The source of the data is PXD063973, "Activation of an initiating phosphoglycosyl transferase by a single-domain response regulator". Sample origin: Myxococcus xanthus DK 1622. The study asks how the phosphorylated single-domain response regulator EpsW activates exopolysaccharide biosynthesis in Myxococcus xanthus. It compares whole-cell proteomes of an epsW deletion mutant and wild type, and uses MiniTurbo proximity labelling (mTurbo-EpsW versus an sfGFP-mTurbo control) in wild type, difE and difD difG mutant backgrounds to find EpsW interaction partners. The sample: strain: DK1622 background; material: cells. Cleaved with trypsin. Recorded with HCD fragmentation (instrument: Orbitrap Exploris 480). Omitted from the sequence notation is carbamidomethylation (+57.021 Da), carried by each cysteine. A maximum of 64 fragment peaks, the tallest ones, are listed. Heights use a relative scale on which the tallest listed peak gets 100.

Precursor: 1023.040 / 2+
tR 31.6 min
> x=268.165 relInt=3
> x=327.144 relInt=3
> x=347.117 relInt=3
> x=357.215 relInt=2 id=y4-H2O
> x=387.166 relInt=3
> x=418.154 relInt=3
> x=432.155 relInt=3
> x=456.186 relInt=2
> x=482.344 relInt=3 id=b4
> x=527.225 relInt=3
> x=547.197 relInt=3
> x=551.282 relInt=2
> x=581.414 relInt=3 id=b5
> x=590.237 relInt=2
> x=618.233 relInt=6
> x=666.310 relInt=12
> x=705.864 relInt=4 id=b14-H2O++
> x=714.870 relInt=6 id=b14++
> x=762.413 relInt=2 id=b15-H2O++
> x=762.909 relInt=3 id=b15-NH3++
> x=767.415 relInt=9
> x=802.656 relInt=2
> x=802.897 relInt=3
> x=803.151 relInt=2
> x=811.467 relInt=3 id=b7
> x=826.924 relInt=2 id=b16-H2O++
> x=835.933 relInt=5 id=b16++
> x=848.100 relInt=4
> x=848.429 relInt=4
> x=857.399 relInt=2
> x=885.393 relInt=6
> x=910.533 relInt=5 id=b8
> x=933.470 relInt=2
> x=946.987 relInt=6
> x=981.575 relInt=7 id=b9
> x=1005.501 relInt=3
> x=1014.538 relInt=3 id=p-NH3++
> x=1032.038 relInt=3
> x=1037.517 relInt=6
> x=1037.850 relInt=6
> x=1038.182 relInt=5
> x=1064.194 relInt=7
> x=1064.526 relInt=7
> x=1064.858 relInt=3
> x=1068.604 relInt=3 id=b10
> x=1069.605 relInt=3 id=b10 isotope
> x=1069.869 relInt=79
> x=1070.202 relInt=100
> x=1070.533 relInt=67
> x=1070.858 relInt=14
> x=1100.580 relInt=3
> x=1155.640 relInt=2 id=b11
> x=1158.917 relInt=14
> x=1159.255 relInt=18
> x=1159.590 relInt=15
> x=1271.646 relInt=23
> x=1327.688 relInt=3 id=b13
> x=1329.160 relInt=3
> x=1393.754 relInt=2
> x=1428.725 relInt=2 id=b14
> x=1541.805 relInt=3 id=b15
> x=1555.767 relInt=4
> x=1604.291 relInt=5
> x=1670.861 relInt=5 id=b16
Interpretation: RVLIVDDVASSGDTLELATA (0.90)
Mods: none | Chemical formula: C87H149N23O33 | Intensity explained: 13% | Cleavages seen: 11 of 19 | Source protein: Phosphoribosyl transferase domain protein (MXAN_1075, Q1DDD8) | Protein positions: 169-188 | Organism: Myxococcus xanthus | Precursor neutral mass: 2044.065 Da | Specificity: one end was not made by the enzyme